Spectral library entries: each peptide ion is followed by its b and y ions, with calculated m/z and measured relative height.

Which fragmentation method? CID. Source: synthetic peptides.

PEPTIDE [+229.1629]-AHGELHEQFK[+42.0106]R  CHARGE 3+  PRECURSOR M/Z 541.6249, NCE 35
(175.1190 4) [y1+]
(219.6367 2) [b2++]
(248.1475 4) [b3++]
(301.2073 5) [b1+]
(312.6688 16) [b4++]
(345.2245 7) [y2+]
(369.2108 9) [b5++]
(375.2007 1) [y5++]
(438.2662 55) [b2+]
(443.7301 73) [y6++]
(492.2929 23) [y3+]
(495.2877 7) [b3+]
(500.2722 99) [y7++]
(502.2616 37) [b7++]
(566.2908 24) [b8++]
(593.3042 7) [y9++]
(620.3515 51) [y4+]
(624.3303 96) [b4+]
(639.8251 11) [b9++]
(661.8336 6) [y10++]
(724.8778 15) [b10++]
(737.4144 70) [b5+]
(749.3940 100) [y5+]
(874.4733 3) [b6+]
(886.4530 16) [y6+]
(999.5370 2) [y7+]
(1185.6011 1) [y9+]

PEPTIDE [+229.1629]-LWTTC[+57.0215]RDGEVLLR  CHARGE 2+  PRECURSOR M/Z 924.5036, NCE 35
(343.2543 10) [b1+]
(401.2871 2) [y3+]
(500.3555 26) [y4+]
(524.2840 2) [b6++]
(529.3336 11) [b2+]
(559.2928 2) [y9++]
(581.7975 4) [b7++]
(629.3981 2) [y5+]
(630.3813 7) [b3+]
(660.3405 2) [y11++]
(674.8295 12) [b9++]
(686.4196 100) [y6+]
(724.3637 12) [b10++]
(731.4290 3) [b4+]
(753.3801 9) [y12++]
(780.9057 27) [b11++]
(801.4465 27) [y7+]
(837.4478 31) [b12++]
(891.4596 9) [b5+]
(957.5476 3) [y8+]
(1047.5607 13) [b6+]
(1117.5782 2) [y9+]
(1162.5876 77) [b7+]
(1218.6260 1) [y10+]
(1219.6091 1) [b8+]
(1319.6736 3) [y11+]
(1348.6517 19) [b9+]
(1447.7201 3) [b10+]
(1505.7529 4) [y12+]
(1560.8042 5) [b11+]
(1673.8882 17) [b12+]

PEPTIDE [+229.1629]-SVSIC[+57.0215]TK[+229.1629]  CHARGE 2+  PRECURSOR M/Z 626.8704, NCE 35
(317.2022 45) [b1+]
(375.7227 3) [y4++]
(376.2757 46) [y1+]
(416.2707 41) [b2+]
(419.2387 10) [y5++]
(468.7729 2) [y6++]
(477.3234 30) [y2+]
(503.3027 47) [b3+]
(616.3867 23) [b4+]
(637.3541 63) [y3+]
(750.4381 42) [y4+]
(776.4174 26) [b5+]
(837.4702 100) [y5+]
(877.4651 18) [b6+]
(936.5386 43) [y6+]

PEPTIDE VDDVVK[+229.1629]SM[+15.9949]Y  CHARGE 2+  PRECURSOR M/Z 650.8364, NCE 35
(215.1026 3) [b2+]
(329.1166 9) [y2+]
(330.1296 21) [b3+]
(416.1486 27) [y3+]
(429.1980 27) [b4+]
(436.7411 5) [y5++]
(443.2658 2) [b6++]
(486.7818 10) [b7++]
(528.2664 35) [b5+]
(543.7888 13) [y7++]
(560.2995 100) [b8++]
(601.3022 9) [y8++]
(773.4065 74) [y4+]
(872.4749 49) [y5+]
(885.5243 63) [b6+]
(971.5433 4) [y6+]
(972.5563 19) [b7+]
(1086.5703 2) [y7+]

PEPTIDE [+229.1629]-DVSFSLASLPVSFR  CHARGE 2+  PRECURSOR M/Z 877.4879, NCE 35
(322.1874 3) [y2+]
(345.1971 73) [b1+]
(403.2320 2) [y7++]
(409.2194 9) [y3+]
(444.2656 41) [b2+]
(508.2878 3) [y4+]
(531.2976 43) [b3+]
(605.3406 89) [y5+]
(655.8588 2) [y12++]
(678.3660 37) [b4+]
(718.4246 27) [y6+]
(765.3980 68) [b5+]
(805.4567 59) [y7+]
(878.4821 7) [b6+]
(949.5192 69) [b7+]
(989.5778 42) [y9+]
(1036.5513 56) [b8+]
(1076.6099 79) [y10+]
(1149.6353 30) [b9+]
(1223.6783 49) [y11+]
(1246.6881 2) [b10+]
(1310.7103 100) [y12+]
(1345.7565 12) [b11+]
(1409.7787 59) [y13+]
(1432.7885 3) [b12+]
(1579.8569 7) [b13+]

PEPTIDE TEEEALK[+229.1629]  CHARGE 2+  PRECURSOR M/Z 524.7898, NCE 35
(231.0975 11) [b2+]
(360.1401 9) [b3+]
(376.2757 100) [y1+]
(409.7447 13) [y5++]
(474.2660 3) [y6++]
(489.1827 77) [b4+]
(560.2198 57) [b5+]
(673.3039 46) [b6+]
(689.4395 15) [y4+]
(818.4821 20) [y5+]

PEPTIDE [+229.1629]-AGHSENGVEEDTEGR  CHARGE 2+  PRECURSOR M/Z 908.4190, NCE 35
(301.2073 6) [b1+]
(358.2288 9) [b2+]
(361.1830 2) [y3+]
(441.7170 1) [b7++]
(462.2307 69) [y4+]
(467.7093 10) [y8++]
(495.2877 13) [b3+]
(496.2200 3) [y9++]
(555.7725 2) [b9++]
(577.2576 21) [y5+]
(582.3197 9) [b4+]
(677.8073 8) [b11++]
(706.3002 25) [y6+]
(711.3623 24) [b5+]
(728.3311 7) [b12++]
(729.8082 12) [y13++]
(758.3190 6) [y14++]
(792.8524 3) [b13++]
(821.3632 3) [b14++]
(825.4053 17) [b6+]
(835.3428 15) [y7+]
(882.4267 6) [b7+]
(934.4113 2) [y8+]
(981.4951 14) [b8+]
(991.4327 100) [y9+]
(1105.4756 20) [y10+]
(1110.5377 27) [b9+]
(1234.5182 11) [y11+]
(1239.5803 17) [b10+]
(1321.5503 22) [y12+]
(1354.6073 65) [b11+]
(1455.6549 2) [b12+]
(1458.6091 6) [y13+]
(1515.6306 10) [y14+]
(1584.6975 19) [b13+]
(1641.7190 9) [b14+]

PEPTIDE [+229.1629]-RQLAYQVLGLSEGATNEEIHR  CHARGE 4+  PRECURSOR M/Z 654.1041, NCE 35
(312.1779 11) [y2+]
(342.1772 8) [y5++]
(342.8369 8) [y9+++]
(386.2713 5) [b1+]
(399.1987 8) [y6++]
(425.2619 19) [y3+]
(431.2608 5) [b5++]
(449.7225 14) [y7++]
(471.5637 5) [y13+++]
(485.2411 8) [y8++]
(495.2901 22) [b6++]
(509.2584 5) [y14+++]
(513.7518 14) [y9++]
(514.3299 16) [b2+]
(542.2812 14) [y15+++]
(544.8243 24) [b7++]
(554.3045 27) [y4+]
(578.2731 14) [y10++]
(584.9673 5) [y16+++]
(601.3664 41) [b8++]
(621.7891 92) [y11++]
(627.4139 100) [b3+]
(629.8771 97) [b9++]
(639.3218 84) [y17+++]
(663.0009 5) [y18+++]
(678.3311 8) [y12++]
(683.3471 19) [y5+]
(686.4191 73) [b10++]
(698.4510 8) [b4+]
(700.6955 11) [y19+++]
(706.8419 8) [y13++]
(729.9351 24) [b11++]
(743.3817 5) [y20+++]
(763.3839 8) [y14++]
(794.4564 43) [b12++]
(797.3900 30) [y6+]
(812.9181 5) [y15++]
(813.7658 38) [b20+++]
(822.9672 43) [b13++]
(858.4857 38) [b14++]
(861.5144 11) [b5+]
(876.9474 5) [y16++]
(898.4377 16) [y7+]
(909.0096 11) [b15++]
(966.0310 8) [b16++]
(969.4749 3) [y8+]
(989.5730 3) [b6+]
(1026.4963 8) [y9+]
(1030.5524 5) [b17++]
(1095.0736 11) [b18++]
(1151.6156 11) [b19++]

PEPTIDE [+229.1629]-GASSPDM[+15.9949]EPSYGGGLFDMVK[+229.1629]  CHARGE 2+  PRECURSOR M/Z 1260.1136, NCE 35
(358.2288 2) [b2+]
(376.2757 13) [y1+]
(445.2608 7) [b3+]
(475.3441 6) [y2+]
(532.2928 22) [b4+]
(606.3846 64) [y3+]
(721.4116 12) [y4+]
(744.3726 100) [b6+]
(750.3919 3) [y12++]
(868.4800 11) [y5+]
(888.4309 1) [y14++]
(891.4080 9) [b7+]
(981.5640 3) [y6+]
(994.4708 6) [y16++]
(1020.4506 42) [b8+]
(1037.9868 3) [y17++]
(1038.5856 12) [y7+]
(1081.5028 2) [y18++]
(1095.6069 8) [y8+]
(1117.0214 2) [y19++]
(1117.5033 1) [b9+]
(1152.6284 37) [y9+]
(1204.5353 6) [b10+]
(1315.6918 11) [y10+]
(1367.5986 14) [b11+]
(1402.7238 5) [y11+]
(1424.6201 4) [b12+]
(1481.6416 7) [b13+]
(1499.7766 84) [y12+]
(1538.6631 2) [b14+]
(1628.8192 7) [y13+]
(1651.7471 4) [b15+]
(1775.8546 31) [y14+]
(1798.8156 2) [b16+]
(1913.8425 26) [b17+]
(1987.9343 11) [y16+]

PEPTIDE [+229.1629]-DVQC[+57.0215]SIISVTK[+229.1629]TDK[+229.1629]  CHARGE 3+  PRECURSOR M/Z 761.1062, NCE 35
(345.1971 14) [b1+]
(376.2757 47) [y1+]
(444.2656 11) [b2+]
(475.3078 3) [y4++]
(491.3027 6) [y2+]
(525.8316 8) [y5++]
(572.3242 8) [b3+]
(575.3658 14) [y6++]
(592.3503 22) [y3+]
(618.8818 19) [y7++]
(675.4238 19) [y8++]
(731.9659 11) [y9++]
(732.3548 22) [b4+]
(775.4819 6) [y10++]
(819.3868 11) [b5+]
(845.4841 17) [b11++]
(855.4973 11) [y11++]
(896.0079 6) [b12++]
(919.5265 17) [y12++]
(932.4709 19) [b6+]
(949.6083 6) [y4+]
(953.5214 100) [b13++]
(969.0607 22) [y13++]
(1045.5549 17) [b7+]
(1050.6559 17) [y5+]
(1132.5870 6) [b8+]
(1149.7244 6) [y6+]
(1236.7563 11) [y7+]
(1349.8405 8) [y8+]

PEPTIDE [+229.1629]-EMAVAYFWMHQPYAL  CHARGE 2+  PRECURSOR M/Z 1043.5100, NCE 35
(359.2128 2) [b1+]
(463.2551 5) [y4+]
(490.2533 5) [b2+]
(561.2904 7) [b3+]
(591.3137 2) [y5+]
(660.3588 8) [b4+]
(678.3157 3) [y10++]
(713.8343 6) [y11++]
(728.3726 13) [y6+]
(731.3959 11) [b5+]
(748.3568 15) [b10++]
(763.3685 2) [y12++]
(798.8870 17) [y13++]
(812.3861 100) [b11++]
(859.4131 5) [y7+]
(860.9125 7) [b12++]
(864.4073 2) [y14++]
(894.4592 36) [b6+]
(942.4442 33) [b13++]
(977.9627 54) [b14++]
(1227.6069 10) [b8+]
(1355.6241 3) [y10+]
(1358.6475 18) [b9+]
(1426.6613 5) [y11+]
(1495.7064 7) [b10+]
(1596.7667 2) [y13+]
(1623.7650 11) [b11+]